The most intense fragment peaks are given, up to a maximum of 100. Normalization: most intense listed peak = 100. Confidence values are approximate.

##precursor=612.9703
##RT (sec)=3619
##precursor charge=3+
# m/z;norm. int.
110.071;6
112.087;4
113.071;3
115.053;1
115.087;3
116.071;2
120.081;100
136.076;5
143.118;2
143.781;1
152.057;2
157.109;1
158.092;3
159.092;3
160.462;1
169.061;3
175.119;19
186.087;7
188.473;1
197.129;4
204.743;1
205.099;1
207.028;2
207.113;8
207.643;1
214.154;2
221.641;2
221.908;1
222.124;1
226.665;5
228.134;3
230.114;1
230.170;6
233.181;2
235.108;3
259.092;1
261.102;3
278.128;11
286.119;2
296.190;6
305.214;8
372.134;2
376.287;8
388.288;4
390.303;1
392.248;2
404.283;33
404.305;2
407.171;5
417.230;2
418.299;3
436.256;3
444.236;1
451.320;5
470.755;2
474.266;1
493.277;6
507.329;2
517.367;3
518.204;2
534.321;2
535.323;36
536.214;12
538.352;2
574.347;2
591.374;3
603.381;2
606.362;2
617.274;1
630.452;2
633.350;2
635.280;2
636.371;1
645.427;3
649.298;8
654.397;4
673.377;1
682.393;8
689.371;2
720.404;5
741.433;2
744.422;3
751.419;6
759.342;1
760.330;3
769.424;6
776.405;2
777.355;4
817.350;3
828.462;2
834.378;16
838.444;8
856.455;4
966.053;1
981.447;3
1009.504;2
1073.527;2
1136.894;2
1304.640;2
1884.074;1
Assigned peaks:
112.087	imm(R-NH3)
120.081	imm(F)
157.109	y1-H2O
158.092	y1-NH3
175.119	y1
186.087	internal GQ
205.099	internal FG
207.113	internal FS-CO
235.108	internal FS
259.092	internal EE
261.102	y2-NH3
278.128	y2
305.214	intact tag
376.287	a1
404.283	b1
407.171	y3
507.329	a2
518.204	y4-H2O
535.323	b2
536.214	y4
649.298	y5
654.397	a3
682.393	b3
741.433	a4
751.419	b4-H2O
759.342	y6-H2O
760.330	y6-NH3
769.424	b4
777.355	y6
817.350	y7-NH3
828.462	a5
834.378	y7
838.444	b5-H2O
856.455	b5
981.447	y8
Suggested sequence: [TMTpro]-VMFSSFGQIEECR [0.99]
Modifications: a TMTpro tag on the N-terminus
Theoretical neutral mass: 1835.8871 Da
Precursor mass error: +1.1 ppm
Bond coverage: 12 of 12
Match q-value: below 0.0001
From protein: CUGBP Elav-like family member 1 (CELF1, Q92879)
Protein's organism: Homo sapiens
Stretches of unproven order: none

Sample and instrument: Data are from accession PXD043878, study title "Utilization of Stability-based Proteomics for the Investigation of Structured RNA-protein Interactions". Organism(s): Homo sapiens. Sample details: strain: LNCaP; material: nuclear lysate. Cleavage enzyme: trypsin. MS instrument: Orbitrap Exploris 480 | fragmentation: HCD.